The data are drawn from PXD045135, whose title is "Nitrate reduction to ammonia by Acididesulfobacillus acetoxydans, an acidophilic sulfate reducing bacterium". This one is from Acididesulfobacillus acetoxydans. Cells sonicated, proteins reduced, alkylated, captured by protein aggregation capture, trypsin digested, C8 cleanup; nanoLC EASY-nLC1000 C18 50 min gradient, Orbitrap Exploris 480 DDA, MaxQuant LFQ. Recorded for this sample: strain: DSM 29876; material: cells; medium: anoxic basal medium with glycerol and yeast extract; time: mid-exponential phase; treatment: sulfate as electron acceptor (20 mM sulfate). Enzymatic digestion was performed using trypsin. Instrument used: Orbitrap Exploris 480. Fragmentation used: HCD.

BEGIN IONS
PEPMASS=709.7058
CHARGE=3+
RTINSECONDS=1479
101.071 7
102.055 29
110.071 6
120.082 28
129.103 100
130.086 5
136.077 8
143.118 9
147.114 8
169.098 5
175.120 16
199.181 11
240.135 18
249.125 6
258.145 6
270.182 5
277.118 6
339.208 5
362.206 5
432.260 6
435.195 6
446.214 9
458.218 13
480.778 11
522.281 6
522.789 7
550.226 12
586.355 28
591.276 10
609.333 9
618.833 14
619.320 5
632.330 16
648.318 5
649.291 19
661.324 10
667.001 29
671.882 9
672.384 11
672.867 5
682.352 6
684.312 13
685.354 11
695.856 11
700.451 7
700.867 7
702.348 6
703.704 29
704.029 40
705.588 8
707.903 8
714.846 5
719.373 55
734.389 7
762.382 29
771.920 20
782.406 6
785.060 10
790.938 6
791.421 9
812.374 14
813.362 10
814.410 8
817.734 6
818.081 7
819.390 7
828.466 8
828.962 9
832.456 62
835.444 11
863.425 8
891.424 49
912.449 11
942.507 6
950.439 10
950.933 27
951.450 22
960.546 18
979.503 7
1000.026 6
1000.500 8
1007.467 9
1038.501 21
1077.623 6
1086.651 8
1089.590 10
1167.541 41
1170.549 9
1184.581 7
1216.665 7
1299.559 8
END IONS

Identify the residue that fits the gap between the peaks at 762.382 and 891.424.
The gap comes to 129.042. The residue that fits is glutamate (E), residue mass 129.043.

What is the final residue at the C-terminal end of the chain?
It is lysine (K).

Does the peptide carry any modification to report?
No, none.

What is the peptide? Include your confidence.
  RYDDVLEFEKLSAEERK, 90%

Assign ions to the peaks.
147.11: y1+, 432.26: y3+, 632.33: y5+, 719.37: y6+, 832.46: y7+, 960.55: y8+, 480.78: y8++, 1089.59: y9+, 618.83: y10++, 435.20: b3+, 550.23: b4+, 649.29: b5+, 762.38: b6+, 891.42: b7+, 446.21: b7++, 1038.50: b8+, 1167.54: b9+, 648.32: b10++, 129.10: y1-H2O+, 130.09: y1-NH3+, 702.35: y6-NH3+, 695.86: b11-H2O++, 734.39: a6+, 863.43: a7+, 703.70: p-H2O+++, 704.03: p-NH3+++, 240.14: internal-EK-H2O, 249.13: internal-EF-CO, 258.15: internal-EK, 277.12: internal-EF, 102.06: imm E, 120.08: imm F, 136.08: imm Y
Likely also present: RWDPEQVEEEKIPALGTK, charge 3, m/z 709.04; its peaks: 458.22: b3+, 586.36: y6+, 684.31: b5+, 812.37: b6+